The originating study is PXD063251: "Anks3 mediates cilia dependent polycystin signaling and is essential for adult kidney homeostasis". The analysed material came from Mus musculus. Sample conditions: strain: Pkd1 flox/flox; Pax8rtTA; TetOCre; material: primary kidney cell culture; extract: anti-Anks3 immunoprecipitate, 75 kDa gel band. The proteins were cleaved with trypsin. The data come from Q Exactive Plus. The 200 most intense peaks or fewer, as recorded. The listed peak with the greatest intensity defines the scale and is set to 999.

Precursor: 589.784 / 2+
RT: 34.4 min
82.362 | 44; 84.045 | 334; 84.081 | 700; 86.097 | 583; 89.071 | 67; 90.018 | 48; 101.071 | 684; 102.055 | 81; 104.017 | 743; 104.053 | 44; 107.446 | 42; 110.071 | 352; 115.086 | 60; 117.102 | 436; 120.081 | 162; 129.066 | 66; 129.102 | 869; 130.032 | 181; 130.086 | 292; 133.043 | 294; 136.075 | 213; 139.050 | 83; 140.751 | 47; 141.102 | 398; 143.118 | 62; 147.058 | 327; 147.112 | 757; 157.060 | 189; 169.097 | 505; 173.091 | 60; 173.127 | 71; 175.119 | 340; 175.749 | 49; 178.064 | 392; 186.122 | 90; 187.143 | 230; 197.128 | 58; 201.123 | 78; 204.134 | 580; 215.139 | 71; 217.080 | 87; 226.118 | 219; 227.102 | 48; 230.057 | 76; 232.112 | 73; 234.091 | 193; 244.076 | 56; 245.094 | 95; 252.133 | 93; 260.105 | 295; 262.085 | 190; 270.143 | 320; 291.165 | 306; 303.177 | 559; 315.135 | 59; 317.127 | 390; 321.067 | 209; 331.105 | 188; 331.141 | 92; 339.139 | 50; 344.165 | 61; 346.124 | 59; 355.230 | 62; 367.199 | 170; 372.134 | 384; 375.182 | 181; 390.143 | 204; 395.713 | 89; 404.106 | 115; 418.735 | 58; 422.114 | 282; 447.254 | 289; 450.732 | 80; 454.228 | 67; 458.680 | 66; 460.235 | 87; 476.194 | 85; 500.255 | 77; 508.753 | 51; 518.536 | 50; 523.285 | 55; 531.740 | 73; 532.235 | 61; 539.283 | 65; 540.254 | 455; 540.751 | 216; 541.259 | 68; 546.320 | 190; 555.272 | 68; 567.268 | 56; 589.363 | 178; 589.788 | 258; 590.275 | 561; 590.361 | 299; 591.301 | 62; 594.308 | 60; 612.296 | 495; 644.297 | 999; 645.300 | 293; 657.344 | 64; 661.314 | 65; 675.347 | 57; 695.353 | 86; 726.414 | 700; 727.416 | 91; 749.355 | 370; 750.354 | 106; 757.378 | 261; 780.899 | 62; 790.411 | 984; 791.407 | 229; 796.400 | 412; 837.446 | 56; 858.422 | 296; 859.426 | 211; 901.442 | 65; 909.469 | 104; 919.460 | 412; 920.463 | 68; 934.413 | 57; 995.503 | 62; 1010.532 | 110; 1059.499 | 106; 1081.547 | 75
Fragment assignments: 147.112 y_1; 204.134 y_2; 367.199 y_3; 454.228 y_4; 555.272 y_5; 612.296 y_6; 749.355 y_7; 375.182 y_7(2+); 919.460 y_9; 460.235 y_9(2+); 540.254 y_10(2+); 260.105 b_2; 317.127 b_3; 567.268 b_5; 129.102 y_1-18; 130.086 y_1-17; 186.122 y_2-18; 901.442 y_9-18; 531.740 y_10-17(2+); 232.112 a_2; 331.141 internal-C(cam)GL; 84.081 Imm-K-17; 86.097 Imm-L/I; 110.071 Imm-H; 133.043 Imm-C(cam); 136.075 Imm-Y; 540.751 y_10(2+) isotope; 750.354 y_7 isotope; 920.463 y_9 isotope
Shortlist:
* VC(cam)GLHGTSYGK (99%)
Modified residues: carbamidomethylation on C2 | Matched intensity: 32% | Neutral mass: 1177.553 Da | Order taken from the database: none